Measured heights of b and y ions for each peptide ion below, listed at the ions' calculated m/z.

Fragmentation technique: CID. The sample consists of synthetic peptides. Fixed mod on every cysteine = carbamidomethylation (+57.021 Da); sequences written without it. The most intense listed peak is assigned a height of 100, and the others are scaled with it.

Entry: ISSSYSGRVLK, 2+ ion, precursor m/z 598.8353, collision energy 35
	201.123, 6 "b2"
	260.197, 9 "y2"
	330.214, 1 "y6++"
	359.265, 4 "y3"
	375.187, 2 "b4"
	411.745, 7 "y7++"
	419.706, 2 "b8++"
	455.261, 20 "y8++"
	469.241, 5 "b9++"
	498.777, 97 "y9++"
	515.366, 4 "y4"
	525.783, 4 "b10++"
	538.251, 6 "b5"
	542.293, 100 "y10++"
	572.388, 34 "y5"
	659.420, 61 "y6"
	822.483, 33 "y7"
	838.405, 9 "b8"
	909.515, 25 "y8"
	937.474, 31 "b9"
	996.547, 35 "y9"
	1050.558, 52 "b10"
	1083.579, 12 "y10"

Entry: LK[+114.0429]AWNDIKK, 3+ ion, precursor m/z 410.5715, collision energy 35
	147.113, 15 "y1"
	178.618, 4 "b2++"
	194.650, 30 "y3++"
	214.137, 1 "b3++"
	252.163, 10 "y4++"
	275.208, 19 "y2"
	307.176, 21 "b4++"
	309.184, 16 "y5++"
	356.229, 33 "b2"
	364.198, 17 "b5++"
	388.292, 32 "y3"
	402.224, 46 "y6++"
	421.711, 6 "b6++"
	427.266, 14 "b3"
	437.743, 31 "y7++"
	478.253, 4 "b7++"
	503.319, 54 "y4"
	542.301, 9 "b8++"
	558.812, 100 "y8++"
	613.346, 27 "b4"
	617.362, 19 "y5"
	727.389, 5 "b5"
	803.441, 1 "y6"
	842.416, 14 "b6"
	874.478, 6 "y7"
	955.500, 9 "b7"

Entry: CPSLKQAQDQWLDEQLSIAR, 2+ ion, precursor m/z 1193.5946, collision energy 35
	345.123, 2 "b3"
	359.240, 2 "y3"
	446.272, 13 "y4"
	458.207, 7 "b4"
	559.356, 8 "y5"
	586.302, 13 "b5"
	687.415, 24 "y6"
	714.360, 8 "b6"
	728.356, 1 "b12++"
	737.370, 1 "y12++"
	785.397, 2 "b7"
	816.457, 100 "y7"
	850.391, 1 "b14++"
	900.947, 2 "y15++"
	913.456, 11 "b8"
	914.420, 7 "b15++"
	931.484, 53 "y8"
	964.995, 29 "y16++"
	970.962, 2 "b16++"
	1014.478, 5 "b17++"
	1021.537, 28 "y17++"
	1028.483, 48 "b9"
	1044.568, 38 "y9"
	1065.053, 73 "y18++"
	1071.020, 2 "b18++"
	1106.539, 4 "b19++"
	1113.579, 11 "y19++"
	1156.542, 7 "b10"
	1230.648, 28 "y10"
	1342.621, 24 "b11"
	1358.706, 88 "y11"
	1455.705, 17 "b12"
	1473.733, 37 "y12"
	1570.732, 41 "b13"
	1601.792, 32 "y13"
	1672.829, 49 "y14"
	1699.774, 6 "b14"
	1800.887, 25 "y15"
	1827.833, 2 "b15"
	1928.982, 12 "y16"
	1940.917, 4 "b16"

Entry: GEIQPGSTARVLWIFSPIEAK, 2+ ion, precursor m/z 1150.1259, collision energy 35
	347.193, 3 "y3"
	428.214, 2 "b4"
	460.277, 3 "y4"
	499.257, 2 "b10++"
	525.267, 2 "b5"
	557.329, 48 "y5"
	582.288, 2 "b6"
	602.342, 2 "y10++"
	644.361, 32 "y6"
	651.876, 3 "y11++"
	669.320, 7 "b7"
	698.373, 2 "b13++"
	754.915, 3 "b14++"
	765.446, 2 "y13++"
	770.368, 3 "b8"
	791.430, 40 "y7"
	815.969, 3 "y14++"
	828.449, 3 "b15++"
	841.405, 3 "b9"
	859.485, 4 "y15++"
	871.965, 4 "b16++"
	887.996, 3 "y16++"
	904.514, 35 "y8"
	920.491, 5 "b17++"
	936.523, 100 "y17++"
	977.033, 5 "b18++"
	997.506, 36 "b10"
	1000.552, 13 "y18++"
	1041.555, 13 "b19++"
	1057.094, 84 "y19++"
	1077.073, 14 "b20++"
	1090.593, 35 "y9"
	1096.575, 23 "b11"
	1121.615, 23 "y20++"
	1203.677, 12 "y10"
	1209.659, 48 "b12"
	1302.746, 24 "y11"
	1395.738, 50 "b13"
	1458.847, 6 "y12"
	1508.822, 64 "b14"
	1529.884, 8 "y13"
	1630.932, 6 "y14"
	1655.890, 57 "b15"
	1717.964, 3 "y15"
	1742.922, 49 "b16"
	1774.985, 4 "y16"
	1872.038, 34 "y17"
	1953.059, 11 "b18"